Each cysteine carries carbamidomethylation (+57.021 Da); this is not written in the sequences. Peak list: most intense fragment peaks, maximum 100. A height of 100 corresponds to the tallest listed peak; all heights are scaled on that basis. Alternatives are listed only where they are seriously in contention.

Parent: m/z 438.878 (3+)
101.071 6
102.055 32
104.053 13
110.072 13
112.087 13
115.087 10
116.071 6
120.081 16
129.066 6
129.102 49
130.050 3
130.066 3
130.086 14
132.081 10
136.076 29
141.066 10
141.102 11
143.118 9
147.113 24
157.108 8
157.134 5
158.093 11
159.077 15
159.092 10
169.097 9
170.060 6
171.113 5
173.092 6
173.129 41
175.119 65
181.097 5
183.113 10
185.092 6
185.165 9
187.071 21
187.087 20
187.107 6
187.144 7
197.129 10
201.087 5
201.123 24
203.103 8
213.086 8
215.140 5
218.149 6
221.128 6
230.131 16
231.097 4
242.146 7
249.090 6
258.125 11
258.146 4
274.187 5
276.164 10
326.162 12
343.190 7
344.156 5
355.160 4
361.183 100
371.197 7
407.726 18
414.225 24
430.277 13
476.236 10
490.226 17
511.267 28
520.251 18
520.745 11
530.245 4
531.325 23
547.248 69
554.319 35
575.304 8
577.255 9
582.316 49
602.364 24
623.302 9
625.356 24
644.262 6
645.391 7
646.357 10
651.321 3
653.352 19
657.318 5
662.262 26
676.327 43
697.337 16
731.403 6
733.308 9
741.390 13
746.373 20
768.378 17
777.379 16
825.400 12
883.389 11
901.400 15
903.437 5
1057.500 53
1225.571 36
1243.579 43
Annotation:
- 175.119: y1 +R
- 361.183: y3 +GE
- 181.097: y3^2+
- 490.226: y4 +E
- 547.248: y5 +G
- 733.308: y7 +AD
- 901.400: y9 +PA
- 1057.500: y10 +R
- 1243.579: y11 +W
- 258.125: b2 +AW
- 414.225: b3 +R
- 582.316: b5 +PA
- 653.352: b6 +A
- 768.378: b7 +D
- 825.400: b8 +G
- 157.108: y1-H2O
- 158.093: y1-NH3
- 344.156: y3-NH3
- 644.262: y6-H2O
- 883.389: y9-H2O
- 520.251: y10-H2O^2+
- 520.745: y10-NH3^2+
- 1225.571: y11-H2O
- 230.131: a2
- 554.319: a5
- 625.356: a6
- 141.102: int PA-CO
- 159.077: int AD-CO
- 169.097: int PA
- 187.071: int AD
- 343.190: int WR
- 355.160: int PAAD
- 102.055: imm. E
- 112.087: imm. R-NH3
- 159.092: imm. W
Peptide candidates: {"AWRPAADGEGER": "99%"}
Modifications: none
Formula: C55H83N19O19
Theoretical neutral mass: 1313.6113 Da
Intensity explained: 51%
Protein match: Uncharacterized protein (TB927.1.2750, Q4GYU7)
Position in protein: 25-36
Protein's organism: Trypanosoma brucei
Precursor neutral mass: 1313.612 Da

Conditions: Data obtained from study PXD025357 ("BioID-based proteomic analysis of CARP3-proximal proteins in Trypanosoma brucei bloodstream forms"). The sample originates from Trypanosoma brucei. The sample: material: cells; time: bloodstream form. Protease for the digest: trypsin. Acquired on Q Exactive. Fragment peaks have been charge-reduced to 1+ wherever their charge could be determined.